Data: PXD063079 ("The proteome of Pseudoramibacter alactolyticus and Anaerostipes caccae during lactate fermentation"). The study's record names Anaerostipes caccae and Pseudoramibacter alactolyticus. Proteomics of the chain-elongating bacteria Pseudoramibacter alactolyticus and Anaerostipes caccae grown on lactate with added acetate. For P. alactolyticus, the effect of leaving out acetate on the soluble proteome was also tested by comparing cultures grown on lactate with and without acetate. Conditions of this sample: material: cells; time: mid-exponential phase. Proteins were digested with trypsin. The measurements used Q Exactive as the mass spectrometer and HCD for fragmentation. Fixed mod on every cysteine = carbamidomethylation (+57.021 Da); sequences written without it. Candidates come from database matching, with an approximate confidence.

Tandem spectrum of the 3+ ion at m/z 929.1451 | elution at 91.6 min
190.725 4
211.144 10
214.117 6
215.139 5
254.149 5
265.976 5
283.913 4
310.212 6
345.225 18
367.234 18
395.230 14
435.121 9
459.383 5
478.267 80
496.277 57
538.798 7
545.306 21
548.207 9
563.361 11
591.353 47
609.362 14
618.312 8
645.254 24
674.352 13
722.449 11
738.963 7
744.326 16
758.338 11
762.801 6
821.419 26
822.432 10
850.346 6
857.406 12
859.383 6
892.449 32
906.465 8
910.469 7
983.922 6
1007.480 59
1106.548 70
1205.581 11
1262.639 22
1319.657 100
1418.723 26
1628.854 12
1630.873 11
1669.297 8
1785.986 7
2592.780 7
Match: QIGLTIIGMDDPLVGGVVDAFEAEGLR
Posterior probability: 90%
Also possible: none
Formula: C123H201N31O40S
Calculated mass: 2784.4368 Da
Precursor error: -8.4 ppm
Bond coverage: 11 of 26
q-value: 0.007
Source protein: Phosphoribosylamine--glycine ligase (purD, B0MGP7)
Location: 62-88
Taxon: Anaerostipes caccae
Order not shown by the fragments: Q1-D11, P12-L13, G16-V17, A23-E24, G25-R27
Peak identities: {"internal PL": 211.14, "internal VGG": 214.12, "internal LT": 215.14, "internal PLV": 310.21, "y3": 345.23, "internal PLVG": 367.23, "b4-NH3": 395.23, "b5-NH3": 496.28, "y5": 545.31, "b6-NH3": 609.36, "y6": 674.35, "b7-NH3": 722.45, "y7": 821.42, "y8": 892.45, "y9": 1007.48, "y10": 1106.55, "y12": 1262.64, "y13": 1319.66, "y14": 1418.72, "y16": 1628.85}